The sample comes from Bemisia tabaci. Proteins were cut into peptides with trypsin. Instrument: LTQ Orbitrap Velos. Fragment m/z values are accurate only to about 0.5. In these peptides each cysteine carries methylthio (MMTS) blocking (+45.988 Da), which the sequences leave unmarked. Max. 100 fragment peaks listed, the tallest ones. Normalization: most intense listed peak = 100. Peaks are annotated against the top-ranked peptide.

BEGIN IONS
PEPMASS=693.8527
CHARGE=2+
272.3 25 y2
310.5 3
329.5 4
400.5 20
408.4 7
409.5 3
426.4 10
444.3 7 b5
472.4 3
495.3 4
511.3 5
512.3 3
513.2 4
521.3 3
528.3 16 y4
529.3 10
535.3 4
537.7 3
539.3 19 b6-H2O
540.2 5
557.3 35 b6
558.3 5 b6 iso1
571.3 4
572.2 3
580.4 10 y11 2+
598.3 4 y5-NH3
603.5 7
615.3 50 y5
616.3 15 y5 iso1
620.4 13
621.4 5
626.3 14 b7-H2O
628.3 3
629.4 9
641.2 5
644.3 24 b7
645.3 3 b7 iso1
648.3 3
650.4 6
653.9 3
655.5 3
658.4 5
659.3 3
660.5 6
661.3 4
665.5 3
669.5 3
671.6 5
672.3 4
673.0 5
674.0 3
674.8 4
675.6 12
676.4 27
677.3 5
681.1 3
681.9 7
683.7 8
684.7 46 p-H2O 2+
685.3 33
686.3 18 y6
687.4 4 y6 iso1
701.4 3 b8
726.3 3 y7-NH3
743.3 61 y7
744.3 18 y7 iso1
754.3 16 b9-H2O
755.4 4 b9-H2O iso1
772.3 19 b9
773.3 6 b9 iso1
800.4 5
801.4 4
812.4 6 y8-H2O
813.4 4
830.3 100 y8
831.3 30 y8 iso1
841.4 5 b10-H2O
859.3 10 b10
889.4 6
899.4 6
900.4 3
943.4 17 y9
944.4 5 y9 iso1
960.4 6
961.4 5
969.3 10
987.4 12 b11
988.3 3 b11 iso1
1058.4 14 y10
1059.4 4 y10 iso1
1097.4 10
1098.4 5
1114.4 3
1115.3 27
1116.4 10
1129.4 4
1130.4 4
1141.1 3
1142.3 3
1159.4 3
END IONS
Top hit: GGLTDISGASQQPR (prob. 0.99)
Modifications: none
Share of listed intensity explained: 61%
Bond coverage: 10 of 13
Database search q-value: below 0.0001
Protein: Synapsin ATP-binding domain-containing protein (BEMITA_LOCUS1902, A0A9P0EZH1)
Protein's organism: Bemisia tabaci